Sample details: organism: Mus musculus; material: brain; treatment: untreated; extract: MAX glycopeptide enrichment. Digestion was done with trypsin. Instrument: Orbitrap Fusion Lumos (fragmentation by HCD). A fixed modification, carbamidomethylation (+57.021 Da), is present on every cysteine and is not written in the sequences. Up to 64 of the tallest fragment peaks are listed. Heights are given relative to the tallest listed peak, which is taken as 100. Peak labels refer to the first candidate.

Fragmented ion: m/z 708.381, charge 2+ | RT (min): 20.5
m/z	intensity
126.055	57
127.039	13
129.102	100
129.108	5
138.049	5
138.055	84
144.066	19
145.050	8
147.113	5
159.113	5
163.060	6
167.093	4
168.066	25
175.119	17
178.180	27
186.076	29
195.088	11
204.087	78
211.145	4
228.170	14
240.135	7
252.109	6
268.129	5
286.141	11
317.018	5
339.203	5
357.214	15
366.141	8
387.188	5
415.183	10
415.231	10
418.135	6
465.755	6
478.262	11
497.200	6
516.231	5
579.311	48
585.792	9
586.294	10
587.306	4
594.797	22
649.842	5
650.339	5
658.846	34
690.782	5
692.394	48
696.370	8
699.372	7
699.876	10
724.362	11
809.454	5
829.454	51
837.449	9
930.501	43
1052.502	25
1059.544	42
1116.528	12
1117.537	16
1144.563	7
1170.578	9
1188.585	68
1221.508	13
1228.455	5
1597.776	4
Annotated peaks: 175.119: y1; 478.262: y4; 579.311: y5; 692.394: y6; 829.454: y7; 415.231: y7++; 930.501: y8; 465.755: y8++; 1059.544: y9; 1188.585: y10; 594.797: y10++; 658.846: y11++; 228.170: b2; 357.214: b3; 587.306: b5; 724.362: b6; 837.449: b7; 1170.578: y10-H2O; 585.792: y10-H2O++; 649.842: y11-H2O++; 211.145: b2-NH3; 339.203: b3-H2O; 696.370: a6; 809.454: a7; 699.372: parent-H2O++; 387.188: internal KEE; 497.200: internal EETH; 586.294: y10-H2O++ isotope; 650.339: y11-H2O++ isotope; 699.876: parent-H2O++ isotope
Likeliest peptide: VKEETHITTTTR
ID confidence: confident, 99%
Backbone bonds with an ion: 9 of 11